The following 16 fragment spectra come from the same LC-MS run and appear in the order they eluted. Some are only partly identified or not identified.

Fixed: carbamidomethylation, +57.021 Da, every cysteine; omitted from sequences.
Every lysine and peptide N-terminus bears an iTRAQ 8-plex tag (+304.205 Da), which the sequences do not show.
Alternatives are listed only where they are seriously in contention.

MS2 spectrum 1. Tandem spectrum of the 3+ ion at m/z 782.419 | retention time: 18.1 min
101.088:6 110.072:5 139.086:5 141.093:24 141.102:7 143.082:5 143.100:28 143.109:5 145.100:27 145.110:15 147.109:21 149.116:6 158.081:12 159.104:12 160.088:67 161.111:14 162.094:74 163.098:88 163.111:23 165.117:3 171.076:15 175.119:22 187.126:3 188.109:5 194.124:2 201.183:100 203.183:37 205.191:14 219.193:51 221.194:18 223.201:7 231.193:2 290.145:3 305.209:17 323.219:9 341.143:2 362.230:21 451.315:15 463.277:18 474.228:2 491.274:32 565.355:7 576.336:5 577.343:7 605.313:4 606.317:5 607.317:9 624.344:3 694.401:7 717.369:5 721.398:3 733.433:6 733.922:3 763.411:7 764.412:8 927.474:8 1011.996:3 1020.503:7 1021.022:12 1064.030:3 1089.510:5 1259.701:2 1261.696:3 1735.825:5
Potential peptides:
- GEPENEEKEENK picked at isotope +1 [90%]
Modifications: only the fixed ones
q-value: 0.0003
Interpreted peaks:
ion	m/z
tag ion	305.209
b1	362.230
y1	451.315
a2	463.277
b2	491.274
y2	565.355
y3	694.401
b4	717.369
y10^2+	927.474
b7	1089.510

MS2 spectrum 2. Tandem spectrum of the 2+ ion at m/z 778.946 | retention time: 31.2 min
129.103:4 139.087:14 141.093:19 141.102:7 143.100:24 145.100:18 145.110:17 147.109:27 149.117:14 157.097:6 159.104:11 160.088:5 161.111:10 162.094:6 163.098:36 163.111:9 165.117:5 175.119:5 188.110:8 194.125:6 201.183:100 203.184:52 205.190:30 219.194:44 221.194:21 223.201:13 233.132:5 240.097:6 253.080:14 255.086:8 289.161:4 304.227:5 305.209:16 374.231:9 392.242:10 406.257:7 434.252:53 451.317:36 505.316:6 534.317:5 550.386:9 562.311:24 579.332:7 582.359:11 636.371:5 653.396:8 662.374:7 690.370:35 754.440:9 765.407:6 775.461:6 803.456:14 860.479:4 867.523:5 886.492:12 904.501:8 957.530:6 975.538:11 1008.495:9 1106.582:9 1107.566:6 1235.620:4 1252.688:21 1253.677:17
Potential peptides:
- Q(+0.98)QQLTAMK [99%]
Modifications: deamidation on Q1
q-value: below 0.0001
Interpreted peaks:
ion	m/z
tag ion	305.209
a1	406.257
b1	434.252
y1	451.317
a2	534.317
b2	562.311
y2	582.359
y3-NH3	636.371
y3	653.396
a3	662.374
b3	690.370
y4	754.440
a4	775.461
b4	803.456
y5	867.523
b5-H2O	886.492
b5	904.501
b6-H2O	957.530
b6	975.538
b7	1106.582

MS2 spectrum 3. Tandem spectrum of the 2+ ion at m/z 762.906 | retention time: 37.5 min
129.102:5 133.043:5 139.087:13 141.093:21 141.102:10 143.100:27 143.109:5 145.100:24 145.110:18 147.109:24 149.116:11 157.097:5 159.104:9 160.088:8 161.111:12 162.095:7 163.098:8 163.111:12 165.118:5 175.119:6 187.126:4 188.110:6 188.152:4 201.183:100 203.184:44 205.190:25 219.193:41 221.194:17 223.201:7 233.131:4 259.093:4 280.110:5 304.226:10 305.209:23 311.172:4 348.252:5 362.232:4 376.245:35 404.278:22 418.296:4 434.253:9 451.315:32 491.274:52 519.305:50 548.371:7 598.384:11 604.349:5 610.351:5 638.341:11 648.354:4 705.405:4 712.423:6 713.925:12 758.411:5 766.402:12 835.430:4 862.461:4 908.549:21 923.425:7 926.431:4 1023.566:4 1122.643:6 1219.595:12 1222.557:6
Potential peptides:
- ADFQCFK picked at isotope +1 [99%]
Modifications: only the fixed ones
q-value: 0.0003
Interpreted peaks:
ion	m/z
immonium C(cam)	133.043
tag ion	305.209
a1	348.252
b1	376.245
y1	451.315
b2	491.274
y2	598.384
a3	610.351
b3	638.341
y3	758.411
b4	766.402
b5	926.431

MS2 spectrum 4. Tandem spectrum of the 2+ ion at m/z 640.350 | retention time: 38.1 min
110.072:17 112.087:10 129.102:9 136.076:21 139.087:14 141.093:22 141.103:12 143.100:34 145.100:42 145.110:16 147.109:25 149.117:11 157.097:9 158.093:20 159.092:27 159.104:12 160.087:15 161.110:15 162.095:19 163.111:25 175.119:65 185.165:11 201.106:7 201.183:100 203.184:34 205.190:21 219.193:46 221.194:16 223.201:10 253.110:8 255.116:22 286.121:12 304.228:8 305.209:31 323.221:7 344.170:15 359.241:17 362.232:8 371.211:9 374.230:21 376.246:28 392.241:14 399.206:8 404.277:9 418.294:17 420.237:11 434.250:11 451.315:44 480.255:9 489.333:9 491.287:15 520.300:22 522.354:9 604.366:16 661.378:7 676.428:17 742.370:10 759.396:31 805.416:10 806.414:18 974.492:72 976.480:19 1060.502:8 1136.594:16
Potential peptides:
- SQPMGLWR picked at isotope +1 [95%]
Modifications: only the fixed ones
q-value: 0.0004
Interpreted peaks:
ion	m/z
immonium R-NH3	112.087
y1-NH3	158.093
immonium W	159.092
y1	175.119
y2-NH3	344.170
b1	392.241
b2	520.300
y6-NH3	742.370
y6	759.396
b5	805.416
b5 iso1	806.414

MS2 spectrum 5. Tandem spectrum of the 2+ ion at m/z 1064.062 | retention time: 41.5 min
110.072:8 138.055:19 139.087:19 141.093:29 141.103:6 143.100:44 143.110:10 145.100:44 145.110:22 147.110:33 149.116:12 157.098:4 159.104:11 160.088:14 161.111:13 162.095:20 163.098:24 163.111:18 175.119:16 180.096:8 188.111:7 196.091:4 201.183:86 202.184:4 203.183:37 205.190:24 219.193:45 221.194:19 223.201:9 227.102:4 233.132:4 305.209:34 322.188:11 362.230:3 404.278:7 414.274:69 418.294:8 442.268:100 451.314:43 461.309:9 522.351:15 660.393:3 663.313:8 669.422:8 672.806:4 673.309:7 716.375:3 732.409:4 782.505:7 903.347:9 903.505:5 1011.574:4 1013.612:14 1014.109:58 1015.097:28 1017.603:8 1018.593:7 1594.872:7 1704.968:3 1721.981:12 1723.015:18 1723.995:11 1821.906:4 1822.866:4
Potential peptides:
- HPESNTAGMDIFAK picked at isotope +1 [70%]
Interpreted peaks:
ion	m/z
immonium H	110.072
tag ion	305.209
a1	414.274
b1	442.268
y1	451.314
y2	522.351
y3	669.422
b10^2+	672.806
b10^2+ iso1	673.309
y4	782.505

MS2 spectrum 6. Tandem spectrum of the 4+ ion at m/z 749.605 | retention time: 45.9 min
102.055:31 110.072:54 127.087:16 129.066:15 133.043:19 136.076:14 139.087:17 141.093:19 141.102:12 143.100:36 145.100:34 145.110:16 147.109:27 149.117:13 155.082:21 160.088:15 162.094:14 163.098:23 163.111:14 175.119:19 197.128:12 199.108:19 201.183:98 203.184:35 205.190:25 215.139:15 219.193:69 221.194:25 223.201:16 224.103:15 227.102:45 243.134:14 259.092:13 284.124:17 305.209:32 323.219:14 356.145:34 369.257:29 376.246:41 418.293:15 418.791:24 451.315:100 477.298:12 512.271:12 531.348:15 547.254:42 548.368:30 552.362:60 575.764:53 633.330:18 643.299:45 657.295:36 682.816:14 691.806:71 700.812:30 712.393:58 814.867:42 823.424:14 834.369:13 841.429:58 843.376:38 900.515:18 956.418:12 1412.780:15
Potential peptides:
- ATFGCHDGYSLDGPEEIECTK picked at isotope +1 [99%]
Modifications: only the fixed ones
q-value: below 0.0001
Interpreted peaks:
ion	m/z
immonium E	102.055
immonium H	110.072
GP-CO internal	127.087
immonium C(cam)	133.043
immonium Y	136.076
GP internal	155.082
PE-CO internal	199.108
EI-CO internal	215.139
PE internal	227.102
EI internal	243.134
EE internal	259.092
GPE internal	284.124
tag ion	305.209
PEE internal	356.145
b1	376.246
y1	451.315
b2	477.298
b7^2+	547.254
y2	552.362
b8^2+	575.764
b9^2+	657.295
b10-H2O^2+	691.806
b10^2+	700.812
y3	712.393
b12^2+	814.867
y4-H2O	823.424
b13-H2O^2+	834.369
b13^2+	843.376
b15^2+	956.418

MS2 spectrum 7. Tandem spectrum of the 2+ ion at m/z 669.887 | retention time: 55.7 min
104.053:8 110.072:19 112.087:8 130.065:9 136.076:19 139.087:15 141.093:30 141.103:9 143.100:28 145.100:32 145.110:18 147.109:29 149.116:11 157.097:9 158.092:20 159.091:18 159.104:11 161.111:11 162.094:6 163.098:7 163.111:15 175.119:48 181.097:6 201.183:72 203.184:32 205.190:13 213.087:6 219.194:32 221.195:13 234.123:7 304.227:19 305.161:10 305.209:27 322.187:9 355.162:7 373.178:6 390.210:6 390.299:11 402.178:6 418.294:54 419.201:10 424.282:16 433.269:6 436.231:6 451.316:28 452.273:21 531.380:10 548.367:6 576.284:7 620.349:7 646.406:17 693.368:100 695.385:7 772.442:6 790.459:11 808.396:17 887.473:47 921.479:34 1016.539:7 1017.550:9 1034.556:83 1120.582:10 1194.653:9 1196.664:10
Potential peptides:
- LLDGSINFR [99%]
Modifications: only the fixed ones
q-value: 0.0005
Specificity: one end was not made by the enzyme
Interpreted peaks:
ion	m/z
immonium R-NH3	112.087
y1-NH3	158.092
y1	175.119
y2-NH3	305.161
y2	322.187
a1	390.299
b1	418.294
y3-NH3	419.201
y3	436.231
b2	531.380
b3	646.406
y6	693.368
b5	790.459
y7	808.396
y8	921.479

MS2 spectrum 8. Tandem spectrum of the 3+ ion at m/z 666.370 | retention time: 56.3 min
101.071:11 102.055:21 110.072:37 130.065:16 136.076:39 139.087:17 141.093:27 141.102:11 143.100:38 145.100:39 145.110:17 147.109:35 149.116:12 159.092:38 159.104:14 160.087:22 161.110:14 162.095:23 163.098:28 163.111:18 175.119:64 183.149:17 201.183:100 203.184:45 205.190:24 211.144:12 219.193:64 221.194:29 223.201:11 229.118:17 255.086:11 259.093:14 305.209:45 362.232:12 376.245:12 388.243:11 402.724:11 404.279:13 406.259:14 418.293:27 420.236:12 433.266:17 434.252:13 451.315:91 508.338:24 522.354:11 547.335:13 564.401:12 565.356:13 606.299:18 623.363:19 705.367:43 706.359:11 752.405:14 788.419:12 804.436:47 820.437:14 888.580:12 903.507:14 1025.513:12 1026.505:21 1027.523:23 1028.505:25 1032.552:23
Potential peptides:
- GSLNQVQ(+0.98)RWDGK [65%]
- GSLNQVQRWDGK picked at isotope +1 [5%]
The 1 Da shift has two readings: isotope or deamidation.
Interpreted peaks (best match):
ion	m/z
immonium Q	101.071
immonium W	159.092
tag ion	305.209
b1	362.232
y1	451.315
y2	508.338
y3	623.363
b5	804.436
b6	903.507
b7	1032.552

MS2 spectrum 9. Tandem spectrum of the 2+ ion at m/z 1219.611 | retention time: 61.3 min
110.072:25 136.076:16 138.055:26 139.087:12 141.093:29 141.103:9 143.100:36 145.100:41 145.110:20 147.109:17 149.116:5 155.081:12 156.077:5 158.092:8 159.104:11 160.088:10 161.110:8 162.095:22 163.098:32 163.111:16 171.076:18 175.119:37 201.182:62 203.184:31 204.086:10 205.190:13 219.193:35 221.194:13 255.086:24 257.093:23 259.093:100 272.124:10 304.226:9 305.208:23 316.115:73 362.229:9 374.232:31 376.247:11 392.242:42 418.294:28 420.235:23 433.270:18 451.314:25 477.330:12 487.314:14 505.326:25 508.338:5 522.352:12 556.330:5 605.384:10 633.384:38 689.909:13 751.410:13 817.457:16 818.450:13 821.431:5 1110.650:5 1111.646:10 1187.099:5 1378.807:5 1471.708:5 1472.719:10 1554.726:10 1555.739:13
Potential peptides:
- SLQWM(+15.99)AGGTFTGEALQYTR picked at isotope +1 [80%]
Interpreted peaks:
ion	m/z
immonium Y	136.076
y1-NH3	158.092
y1	175.119
tag ion	305.208
b1	392.242
a2	477.330
b2-H2O	487.314
b2	505.326
a3	605.384
b3	633.384
y6	751.410
prec-CH4SO^2+	1187.099
y14	1471.708
y14 iso1	1472.719

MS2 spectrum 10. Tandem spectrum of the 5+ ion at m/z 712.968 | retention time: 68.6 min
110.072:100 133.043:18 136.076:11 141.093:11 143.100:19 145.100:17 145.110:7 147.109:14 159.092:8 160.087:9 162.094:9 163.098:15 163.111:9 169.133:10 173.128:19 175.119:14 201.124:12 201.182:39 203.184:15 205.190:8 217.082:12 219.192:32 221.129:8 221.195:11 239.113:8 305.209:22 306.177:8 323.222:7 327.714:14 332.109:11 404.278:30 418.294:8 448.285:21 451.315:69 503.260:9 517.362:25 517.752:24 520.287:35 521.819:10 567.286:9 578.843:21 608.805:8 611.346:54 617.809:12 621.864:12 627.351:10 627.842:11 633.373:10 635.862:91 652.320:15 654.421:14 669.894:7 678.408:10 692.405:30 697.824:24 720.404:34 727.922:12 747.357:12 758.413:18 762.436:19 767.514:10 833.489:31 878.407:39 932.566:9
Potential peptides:
- SCRPNDVTCVFDPVHTISHTVISLPTFR picked at isotope +1 [90%]
Modifications: only the fixed ones
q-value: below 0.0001
Interpreted peaks:
ion	m/z
immonium H	110.072
immonium C(cam)	133.043
y1	175.119
tag ion	305.209
y4-NH3	503.260
b6^2+	517.752
y4	520.287
b7^2+	567.286
b8-H2O^2+	608.805
b8^2+	617.809
y5	633.373
b9^2+	697.824
y6	720.404
b10^2+	747.357
y7	833.489
b12^2+	878.407
y8	932.566

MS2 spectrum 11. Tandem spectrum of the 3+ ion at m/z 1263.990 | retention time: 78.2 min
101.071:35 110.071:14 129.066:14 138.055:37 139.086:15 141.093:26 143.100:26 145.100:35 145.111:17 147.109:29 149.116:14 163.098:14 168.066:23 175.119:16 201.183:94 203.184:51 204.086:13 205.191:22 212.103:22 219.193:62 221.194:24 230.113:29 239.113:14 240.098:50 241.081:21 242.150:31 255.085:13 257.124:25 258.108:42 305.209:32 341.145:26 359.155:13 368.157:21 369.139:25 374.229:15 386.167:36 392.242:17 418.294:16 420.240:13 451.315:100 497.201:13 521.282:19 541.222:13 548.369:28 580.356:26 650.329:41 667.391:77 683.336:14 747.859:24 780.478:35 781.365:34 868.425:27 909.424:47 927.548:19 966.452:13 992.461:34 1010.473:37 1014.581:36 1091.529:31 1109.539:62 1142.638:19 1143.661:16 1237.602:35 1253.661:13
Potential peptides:
- SEEMQTVQQEQLLQETQALQQSFLSEK picked at isotope +1 [95%]
Modifications: only the fixed ones
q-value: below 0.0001
Interpreted peaks:
ion	m/z
immonium Q	101.071
tag ion	305.209
QET-H2O internal	341.145
QET internal	359.155
QQE-H2O internal	368.157
QQE internal	386.167
b1	392.242
y1	451.315
b2	521.282
y2	580.356
b3	650.329
y3	667.391
y4	780.478
b4	781.365
b5	909.424
y5	927.548
b6-H2O	992.461
b6	1010.473
y6	1014.581
b7-H2O	1091.529
b7	1109.539
y7	1142.638
b8	1237.602
y8-NH3	1253.661

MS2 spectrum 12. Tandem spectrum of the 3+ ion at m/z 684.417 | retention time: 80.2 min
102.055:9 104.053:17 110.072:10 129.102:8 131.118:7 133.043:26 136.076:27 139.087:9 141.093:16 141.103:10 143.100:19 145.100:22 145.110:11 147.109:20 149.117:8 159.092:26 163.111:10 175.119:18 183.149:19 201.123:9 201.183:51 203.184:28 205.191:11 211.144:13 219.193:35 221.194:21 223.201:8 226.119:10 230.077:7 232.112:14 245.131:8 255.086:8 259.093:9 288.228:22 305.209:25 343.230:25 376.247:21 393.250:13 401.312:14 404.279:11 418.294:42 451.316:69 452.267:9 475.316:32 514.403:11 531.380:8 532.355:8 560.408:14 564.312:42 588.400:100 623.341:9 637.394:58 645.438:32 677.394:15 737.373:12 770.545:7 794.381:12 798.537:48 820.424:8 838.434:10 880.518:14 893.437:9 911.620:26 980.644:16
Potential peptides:
- IGLPILCVGSVWK picked at isotope +1 [99%]
Modifications: only the fixed ones
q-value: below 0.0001
Interpreted peaks:
ion	m/z
immonium C(cam)	133.043
immonium W	159.092
tag ion	305.209
b1	418.294
y1	451.316
b2	475.316
a3	560.408
b3	588.400
y2	637.394
a5	770.545
b5	798.537
y5	880.518
b6	911.620

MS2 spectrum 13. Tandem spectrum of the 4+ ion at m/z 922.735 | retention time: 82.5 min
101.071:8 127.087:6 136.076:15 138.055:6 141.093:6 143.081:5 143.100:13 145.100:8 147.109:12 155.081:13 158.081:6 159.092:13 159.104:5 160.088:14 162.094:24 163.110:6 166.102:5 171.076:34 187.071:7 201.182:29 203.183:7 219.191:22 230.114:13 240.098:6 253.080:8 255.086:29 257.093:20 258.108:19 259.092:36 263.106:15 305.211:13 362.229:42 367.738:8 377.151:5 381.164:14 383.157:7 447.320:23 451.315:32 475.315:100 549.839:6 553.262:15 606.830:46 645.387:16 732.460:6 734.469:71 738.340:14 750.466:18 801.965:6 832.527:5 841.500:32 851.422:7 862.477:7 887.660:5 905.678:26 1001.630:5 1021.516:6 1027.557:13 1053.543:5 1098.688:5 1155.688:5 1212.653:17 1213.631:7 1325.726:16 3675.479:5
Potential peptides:
- GIP(+15.99)GPVGEQGLP(+15.99)GSP(+15.99)GPDGPP(+15.99)GPM(+15.99)GPPGLP(+15.99)GLK [20%]
- GIP(+15.99)GPVGEQGLP(+15.99)GSP(+15.99)GPDGP(+15.99)P(+15.99)GPMGPPGLP(+15.99)GLK [10%]
Too few site-determining ions to place the modification firmly.
Interpreted peaks (best match):
ion	m/z
immonium Q	101.071
P(+15.99)GS-H2O internal	240.098
P(+15.99)GS internal	258.108
tag ion	305.211
b1	362.229
y4^2+	367.738
P(+15.99)GPD internal	383.157
a2	447.320
y1	451.315
b2	475.315
y8^2+	549.839
P(+15.99)GPVGE internal	553.262
b4	645.387
y4	734.469
b6	841.500
y15^2+	862.477
y7	1001.630
b8	1027.557
y19^2+	1053.543
y8	1098.688
y9	1155.688
b10	1212.653
b11	1325.726

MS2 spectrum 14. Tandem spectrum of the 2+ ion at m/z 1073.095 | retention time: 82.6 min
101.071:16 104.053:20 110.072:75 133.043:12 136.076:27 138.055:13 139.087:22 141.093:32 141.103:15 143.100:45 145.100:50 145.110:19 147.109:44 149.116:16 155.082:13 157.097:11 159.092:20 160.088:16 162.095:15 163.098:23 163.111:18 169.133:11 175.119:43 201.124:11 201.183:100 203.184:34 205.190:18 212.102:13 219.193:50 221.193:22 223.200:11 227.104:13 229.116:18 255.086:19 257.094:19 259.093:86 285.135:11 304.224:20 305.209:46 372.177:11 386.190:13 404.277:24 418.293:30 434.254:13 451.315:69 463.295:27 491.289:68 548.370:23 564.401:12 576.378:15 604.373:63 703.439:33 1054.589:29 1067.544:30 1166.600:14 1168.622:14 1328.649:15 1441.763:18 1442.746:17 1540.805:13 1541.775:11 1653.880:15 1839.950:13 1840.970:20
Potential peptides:
- WLVLCNPGLAEVIAER picked at isotope +1 [90%]
Modifications: only the fixed ones
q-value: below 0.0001
Interpreted peaks:
ion	m/z
immonium C(cam)	133.043
immonium W	159.092
y1	175.119
tag ion	305.209
a1	463.295
b1	491.289
a2	576.378
b2	604.373
b3	703.439
y10	1054.589
y11	1168.622
y12	1328.649
y13	1441.763
y14	1540.805
y15	1653.880

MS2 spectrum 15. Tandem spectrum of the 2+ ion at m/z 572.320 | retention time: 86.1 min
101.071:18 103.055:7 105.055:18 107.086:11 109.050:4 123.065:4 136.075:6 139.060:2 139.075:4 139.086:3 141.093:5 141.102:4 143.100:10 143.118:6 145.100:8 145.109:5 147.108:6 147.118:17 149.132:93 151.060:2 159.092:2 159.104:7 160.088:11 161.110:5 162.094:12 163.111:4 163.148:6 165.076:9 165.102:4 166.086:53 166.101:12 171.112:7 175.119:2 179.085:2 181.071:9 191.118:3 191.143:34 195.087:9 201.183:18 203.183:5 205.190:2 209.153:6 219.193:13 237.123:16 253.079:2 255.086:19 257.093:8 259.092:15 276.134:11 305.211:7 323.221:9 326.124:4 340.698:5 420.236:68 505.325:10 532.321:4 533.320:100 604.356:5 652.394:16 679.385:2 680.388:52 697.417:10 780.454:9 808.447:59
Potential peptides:
- DLFQVAF [98%]
Modifications: only the fixed ones
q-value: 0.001
Specificity: one end was not made by the enzyme
Interpreted peaks:
ion	m/z
immonium Q	101.071
VA-CO internal	143.118
y1	166.086
VA internal	171.112
y2	237.123
FQ internal	276.134
tag ion	305.211
b1	420.236
a2	505.325
b2	533.320
a3	652.394
b3	680.388
a4	780.454
b4	808.447

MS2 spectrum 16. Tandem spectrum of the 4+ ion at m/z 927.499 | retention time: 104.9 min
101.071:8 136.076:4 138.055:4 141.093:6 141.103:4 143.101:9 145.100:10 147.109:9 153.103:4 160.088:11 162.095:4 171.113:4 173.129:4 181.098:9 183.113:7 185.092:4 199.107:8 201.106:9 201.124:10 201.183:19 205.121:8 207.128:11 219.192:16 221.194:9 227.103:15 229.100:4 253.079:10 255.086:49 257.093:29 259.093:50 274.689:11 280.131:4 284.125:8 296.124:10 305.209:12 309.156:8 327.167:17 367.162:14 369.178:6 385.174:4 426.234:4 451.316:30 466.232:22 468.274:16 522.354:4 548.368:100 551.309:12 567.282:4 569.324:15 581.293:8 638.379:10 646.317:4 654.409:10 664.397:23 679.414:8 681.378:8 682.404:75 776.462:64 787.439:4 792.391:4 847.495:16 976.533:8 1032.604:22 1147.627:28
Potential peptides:
- YTLPPGVDPTQVSSSLSPEGTLTVEAPMPK [90%]
Modifications: only the fixed ones
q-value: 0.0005
Interpreted peaks:
ion	m/z
immonium Q	101.071
immonium Y	136.076
PT-CO internal	171.113
SL-CO internal	173.129
PT-H2O internal	181.098
SL-H2O internal	183.113
SP internal	185.092
PT internal	199.107
PM-CO internal	201.106
SL internal	201.124
PE internal	227.103
PM internal	229.100
y2^2+	274.689
PEG internal	284.125
tag ion	305.209
PTQ-H2O internal	309.156
PTQ internal	327.167
PGVD internal	369.178
PEGT internal	385.174
PTQV internal	426.234
y1	451.316
b1	468.274
y2	548.368
b2-H2O	551.309
b2	569.324
a3	654.409
b3-H2O	664.397
y3	679.414
b3	682.404
y4	776.462
y5	847.495
y6	976.533
b7	1032.604
b8	1147.627

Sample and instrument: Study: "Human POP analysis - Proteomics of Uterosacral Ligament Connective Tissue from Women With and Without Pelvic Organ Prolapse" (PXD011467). Biological source: Homo sapiens. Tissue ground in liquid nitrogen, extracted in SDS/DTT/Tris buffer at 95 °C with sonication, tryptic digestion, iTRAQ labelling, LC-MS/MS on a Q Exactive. Conditions of this sample: material: uterosacral ligament connective tissue. Protein cleavage by trypsin. Acquisition instrument: Q Exactive.